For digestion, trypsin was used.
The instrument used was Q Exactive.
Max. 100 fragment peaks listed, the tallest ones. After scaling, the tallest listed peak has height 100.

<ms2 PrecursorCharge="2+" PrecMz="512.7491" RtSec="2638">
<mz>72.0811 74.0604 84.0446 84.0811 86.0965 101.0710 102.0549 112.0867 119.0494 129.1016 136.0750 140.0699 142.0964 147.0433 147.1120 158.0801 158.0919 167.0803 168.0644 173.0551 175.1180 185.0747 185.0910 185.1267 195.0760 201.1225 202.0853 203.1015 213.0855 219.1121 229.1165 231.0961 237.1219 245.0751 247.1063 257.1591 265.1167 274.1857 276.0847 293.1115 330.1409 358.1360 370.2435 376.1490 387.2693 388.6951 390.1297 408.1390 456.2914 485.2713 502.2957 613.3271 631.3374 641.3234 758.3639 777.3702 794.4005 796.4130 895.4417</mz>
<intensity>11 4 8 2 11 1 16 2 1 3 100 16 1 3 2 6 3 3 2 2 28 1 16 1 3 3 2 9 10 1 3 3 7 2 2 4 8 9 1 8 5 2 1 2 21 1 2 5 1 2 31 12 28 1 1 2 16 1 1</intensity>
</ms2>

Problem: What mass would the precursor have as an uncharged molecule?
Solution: The expression (m/z − 1.00728) × 2 evaluates to 1023.484 Da.

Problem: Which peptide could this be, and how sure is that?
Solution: ETYEDLVR
Assignment confidence: 0.99

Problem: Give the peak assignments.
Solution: immonium V = 72.0811 | immonium T = 74.0604 | immonium E-H2O = 84.0446 | immonium L/I = 86.0965 | a1 = 102.0549 | immonium R-NH3 = 112.0867 | immonium Y = 136.0750 | y1-NH3 = 158.0919 | y1 = 175.1180 | int DL-CO = 201.1225 | a2 = 203.1015 | b2-H2O = 213.0855 | int DL = 229.1165 | b2 = 231.0961 | int TY-CO = 237.1219 | int ED = 245.0751 | int TY-H2O = 247.1063 | y2-NH3 = 257.1591 | int TY = 265.1167 | y2 = 274.1857 | int YE = 293.1115 | y3-NH3 = 370.2435 | b3-H2O = 376.1490 | y3 = 387.2693 | y6-H2O++ = 388.6951 | int YED-H2O = 390.1297 | int YED = 408.1390 | y4-NH3 = 485.2713 | y4 = 502.2957 | y5-H2O = 613.3271 | y5 = 631.3374 | y6-NH3 = 777.3702 | y6 = 794.4005 | y7 = 895.4417

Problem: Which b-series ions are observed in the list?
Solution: b2.

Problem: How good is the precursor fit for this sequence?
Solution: By calculation the m/z is 512.7509, which means an error of -3.6 ppm.

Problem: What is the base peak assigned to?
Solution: m/z 136.0750 is due to immonium Y, that is, the immonium ion of tyrosine.